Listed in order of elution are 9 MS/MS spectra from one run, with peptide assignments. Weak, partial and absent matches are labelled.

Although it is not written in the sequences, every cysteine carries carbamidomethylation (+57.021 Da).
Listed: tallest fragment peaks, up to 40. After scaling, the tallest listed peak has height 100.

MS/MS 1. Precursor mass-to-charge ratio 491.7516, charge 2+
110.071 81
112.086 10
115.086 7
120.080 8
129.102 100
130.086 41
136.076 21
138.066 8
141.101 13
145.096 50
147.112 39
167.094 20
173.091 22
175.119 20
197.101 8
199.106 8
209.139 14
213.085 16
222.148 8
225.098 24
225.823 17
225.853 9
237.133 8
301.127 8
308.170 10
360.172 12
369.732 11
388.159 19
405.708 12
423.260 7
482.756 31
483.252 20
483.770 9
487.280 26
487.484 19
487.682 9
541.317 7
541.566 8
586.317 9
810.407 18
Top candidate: TASHYYIK, 95%
Mods: none
Organism: Homo sapiens
Order not fixed by the main ion series: T1-A2, S3-H4, Y6-I7
Fragment assignments:
- y1, 147.11
- y3, 423.26
- y4, 586.32
- y6, 810.41
- y6 2+, 405.71
- b2, 173.09
- y1-H2O, 129.10
- y1-NH3, 130.09
- a2, 145.10
- int SH-CO, 197.10
- int SH, 225.10
- int HY, 301.13
- int SHY, 388.16
- Imm-H, 110.07
- Imm-Y, 136.08

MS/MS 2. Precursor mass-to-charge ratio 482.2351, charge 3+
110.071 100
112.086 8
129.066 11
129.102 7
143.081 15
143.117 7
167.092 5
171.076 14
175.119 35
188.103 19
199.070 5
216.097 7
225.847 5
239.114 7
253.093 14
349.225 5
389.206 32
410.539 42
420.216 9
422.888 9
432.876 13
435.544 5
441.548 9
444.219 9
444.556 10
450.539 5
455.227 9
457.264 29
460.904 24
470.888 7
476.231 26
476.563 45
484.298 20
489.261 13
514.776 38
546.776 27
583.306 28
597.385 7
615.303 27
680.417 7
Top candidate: NTHDSEM(+15.99)LGLRR, 90%
Mods: oxidation on M7
Organism: Homo sapiens
Order not fixed by the main ion series: S5-R11
Fragment assignments:
- y1, 175.12
- y8 2+, 489.26
- y9 2+, 546.78
- y10 2+, 615.30
- y10 3+, 410.54
- y11 3+, 444.22
- b2, 216.10
- y4-NH3, 484.30
- y5-NH3, 597.39
- y8-CH4SO 2+, 457.26
- y9-CH4SO 2+, 514.78
- y10-CH4SO 2+, 583.31
- b2-NH3, 199.07
- a2, 188.10
- precursor-CH4SO 3+, 460.90
- precursor-H2O 3+, 476.23
- precursor-NH3 3+, 476.56
- int TH, 239.11
- int HD, 253.09
- Imm-H, 110.07
- Imm-R-NH3, 112.09
- y11 3+ isotope, 444.56

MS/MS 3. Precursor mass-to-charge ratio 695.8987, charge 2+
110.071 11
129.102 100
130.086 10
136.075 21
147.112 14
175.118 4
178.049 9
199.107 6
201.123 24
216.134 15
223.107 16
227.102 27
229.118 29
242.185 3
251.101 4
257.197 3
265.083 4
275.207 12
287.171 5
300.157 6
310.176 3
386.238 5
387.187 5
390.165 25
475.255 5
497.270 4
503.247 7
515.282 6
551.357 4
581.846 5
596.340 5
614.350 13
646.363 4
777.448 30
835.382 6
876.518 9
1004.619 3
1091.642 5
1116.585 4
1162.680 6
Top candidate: VEASKVPEYIKK, 99%
Mods: none
Organism: Homo sapiens
Order not fixed by the main ion series: P7-E8, Y9-I10
Fragment assignments:
- y1, 147.11
- y2, 275.21
- y4, 551.36
- y6, 777.45
- y7, 876.52
- y8, 1004.62
- y9, 1091.64
- y10, 1162.68
- y10 2+, 581.85
- y11 2+, 646.36
- b2, 229.12
- b3, 300.16
- b4, 387.19
- b5, 515.28
- b6, 614.35
- b10, 1116.59
- y1-H2O, 129.10
- y1-NH3, 130.09
- y2-H2O, 257.20
- b5-H2O, 497.27
- b6-H2O, 596.34
- a2, 201.12
- int PE-CO, 199.11
- int SK, 216.13
- int PE, 227.10
- int IK, 242.19
- int ASK, 287.17
- int ASKV, 386.24
- int PEY, 390.17
- int PEYI, 503.25
- Imm-Y, 136.08

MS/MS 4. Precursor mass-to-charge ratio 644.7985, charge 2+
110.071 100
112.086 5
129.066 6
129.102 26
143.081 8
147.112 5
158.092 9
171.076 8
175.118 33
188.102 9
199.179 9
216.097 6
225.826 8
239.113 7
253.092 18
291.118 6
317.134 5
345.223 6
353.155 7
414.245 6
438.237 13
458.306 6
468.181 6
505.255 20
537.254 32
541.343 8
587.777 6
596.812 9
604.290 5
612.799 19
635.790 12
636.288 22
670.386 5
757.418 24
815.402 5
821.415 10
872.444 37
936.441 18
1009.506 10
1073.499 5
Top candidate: NTHDSEM(+15.99)LGLR, 99%
Mods: oxidation on M7
Organism: Homo sapiens
Order not fixed by the main ion series: S5-M7, G9-L10
Fragment assignments:
- y1, 175.12
- y3, 345.22
- y4, 458.31
- y7, 821.42
- y8, 936.44
- y9, 1073.50
- y9 2+, 537.25
- y10 2+, 587.78
- b2, 216.10
- b3, 353.16
- b4, 468.18
- y1-NH3, 158.09
- y5-CH4SO, 541.34
- y6-CH4SO, 670.39
- y7-CH4SO, 757.42
- y8-CH4SO, 872.44
- y9-CH4SO, 1009.51
- y9-CH4SO 2+, 505.26
- a2, 188.10
- precursor-CH4SO 2+, 612.80
- precursor-H2O 2+, 635.79
- precursor-NH3 2+, 636.29
- int TH, 239.11
- int HD, 253.09
- Imm-H, 110.07
- Imm-R-NH3, 112.09

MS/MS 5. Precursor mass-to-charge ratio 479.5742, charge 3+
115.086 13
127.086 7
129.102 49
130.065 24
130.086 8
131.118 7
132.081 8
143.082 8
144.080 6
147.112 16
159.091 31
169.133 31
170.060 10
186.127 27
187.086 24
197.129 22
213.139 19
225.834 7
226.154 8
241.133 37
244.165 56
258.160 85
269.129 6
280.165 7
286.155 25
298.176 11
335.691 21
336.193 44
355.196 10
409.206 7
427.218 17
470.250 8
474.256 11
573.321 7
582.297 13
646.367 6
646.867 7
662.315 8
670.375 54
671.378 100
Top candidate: LCGLKVEVDM(+15.99)EK, 90%
Mods: oxidation on M10
Organism: Homo sapiens
Order not fixed by the main ion series: G3-V6, E7-E11
Fragment assignments:
- y1, 147.11
- y10 2+, 582.30
- y11 2+, 662.32
- b6, 671.38
- b6 2+, 336.19
- y1-H2O, 129.10
- y1-NH3, 130.09
- y2-NH3 2+, 130.07

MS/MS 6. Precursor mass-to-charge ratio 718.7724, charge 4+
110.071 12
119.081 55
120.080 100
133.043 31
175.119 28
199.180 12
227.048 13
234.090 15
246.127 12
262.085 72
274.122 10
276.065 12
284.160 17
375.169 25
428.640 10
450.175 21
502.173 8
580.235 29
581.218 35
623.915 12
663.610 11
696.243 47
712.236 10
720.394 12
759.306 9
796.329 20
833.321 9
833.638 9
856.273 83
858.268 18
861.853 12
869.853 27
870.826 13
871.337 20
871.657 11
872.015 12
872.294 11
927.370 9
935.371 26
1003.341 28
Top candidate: TCIICGQPHHEEEM(+15.99)MFCDMCDR, 55%; else TCIICGQPHHEEEMM(+15.99)FCDMCDR, 35%
Too few site-determining ions to place the modification firmly.
Organism: Homo sapiens
Fragment assignments (first sequence):
- y1, 175.12
- y3, 450.18
- y4, 581.22
- y5, 696.24
- y6, 856.27
- y6 2+, 428.64
- y7, 1003.34
- y7 2+, 502.17
- b2, 262.09
- b3, 375.17
- b13 2+, 796.33
- b14 2+, 869.85
- b14 3+, 580.24
- b15 2+, 935.37
- b15 3+, 623.92
- a2, 234.09
- int CI-CO, 246.13
- int CI, 274.12
- int CD, 276.07
- int PHHEEE, 759.31
- Imm-H, 110.07
- Imm-F, 120.08
- Imm-C(cam), 133.04

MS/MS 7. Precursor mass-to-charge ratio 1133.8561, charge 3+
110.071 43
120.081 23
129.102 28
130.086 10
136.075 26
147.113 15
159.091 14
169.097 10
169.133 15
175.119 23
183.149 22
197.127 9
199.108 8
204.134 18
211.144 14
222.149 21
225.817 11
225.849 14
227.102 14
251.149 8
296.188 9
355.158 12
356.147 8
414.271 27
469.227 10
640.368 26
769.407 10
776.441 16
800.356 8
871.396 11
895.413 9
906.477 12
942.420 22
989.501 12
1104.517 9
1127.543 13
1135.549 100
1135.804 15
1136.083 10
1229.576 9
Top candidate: AAPLEEMEAPAADAIMSPEEELDGYEPEPLGK, 90%
Mods: none
Organism: Homo sapiens
Order not fixed by the main ion series: A1-E8, P10-L22, G24-Y25, P27-E28, P29-L30
Fragment assignments:
- y1, 147.11
- y2, 204.13
- y4, 414.27
- y6, 640.37
- y7, 769.41
- y9, 989.50
- y10, 1104.52
- y23 2+, 1229.58
- b8, 871.40
- b9, 942.42
- y1-H2O, 129.10
- y1-NH3, 130.09
- int PAAD, 355.16
- int PEE, 356.15
- int PLEE, 469.23
- Imm-Y, 136.08

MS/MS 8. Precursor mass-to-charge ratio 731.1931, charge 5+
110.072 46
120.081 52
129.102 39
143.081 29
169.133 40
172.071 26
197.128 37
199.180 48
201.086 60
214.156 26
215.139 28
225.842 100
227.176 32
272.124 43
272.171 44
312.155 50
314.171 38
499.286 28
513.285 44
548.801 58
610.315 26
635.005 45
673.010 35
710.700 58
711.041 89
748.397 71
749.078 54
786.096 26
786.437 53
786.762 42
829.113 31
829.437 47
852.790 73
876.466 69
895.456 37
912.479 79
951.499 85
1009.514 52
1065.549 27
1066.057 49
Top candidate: QLGLDTLGNIAAELLLDPVDFKTTHLMFHTVTK, 90%
Mods: none
Organism: Homo sapiens
Order not fixed by the main ion series: Q1-N9, P18-K33
Fragment assignments:
- y16 2+, 951.50
- y17 3+, 673.01
- y18 2+, 1065.55
- y18 3+, 710.70
- y19 3+, 748.40
- y20 3+, 786.10
- y21 3+, 829.11
- y22 3+, 852.79
- y23 3+, 876.47
- b9, 912.48
- y1-H2O, 129.10
- b6-H2O, 610.32
- b9-NH3, 895.46
- a2, 214.16
- int AAE, 272.12
- int DPV, 312.16
- int AEL, 314.17
- Imm-H, 110.07
- Imm-F, 120.08
- y18 3+ isotope, 711.04
- y20 3+ isotope, 786.44
- y18 2+ isotope, 1066.06

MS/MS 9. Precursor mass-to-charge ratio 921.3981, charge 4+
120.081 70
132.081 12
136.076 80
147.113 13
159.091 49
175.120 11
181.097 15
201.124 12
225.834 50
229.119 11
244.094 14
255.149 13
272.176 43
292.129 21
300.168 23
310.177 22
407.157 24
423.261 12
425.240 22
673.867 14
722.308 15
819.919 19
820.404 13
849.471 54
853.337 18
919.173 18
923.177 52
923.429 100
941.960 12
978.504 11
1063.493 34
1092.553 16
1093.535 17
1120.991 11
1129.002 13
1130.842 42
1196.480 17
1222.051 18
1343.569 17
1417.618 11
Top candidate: YQDIDSMVEDFVMM(+15.99)FNNACTYNEPESLIYK, 45%; else YQDIDSMVEDFVM(+15.99)MFNNACTYNEPESLIYK, 40%
Too few site-determining ions to place the modification firmly.
Organism: Homo sapiens
Fragment assignments (first sequence):
- y1, 147.11
- y2, 310.18
- y3, 423.26
- y7, 849.47
- y7 2+, 425.24
- y8, 978.50
- y9, 1092.55
- y18 2+, 1120.99
- b2, 292.13
- b3, 407.16
- b6, 722.31
- b7, 853.34
- b10, 1196.48
- int SL, 201.12
- int DI, 229.12
- int QD, 244.09
- Imm-F, 120.08
- Imm-Y, 136.08

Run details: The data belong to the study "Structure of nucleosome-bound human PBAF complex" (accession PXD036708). Sampled organism(s): Homo sapiens. Digestion of the proteins employed trypsin. Tandem mass spectra were obtained on Q Exactive by means of HCD fragmentation.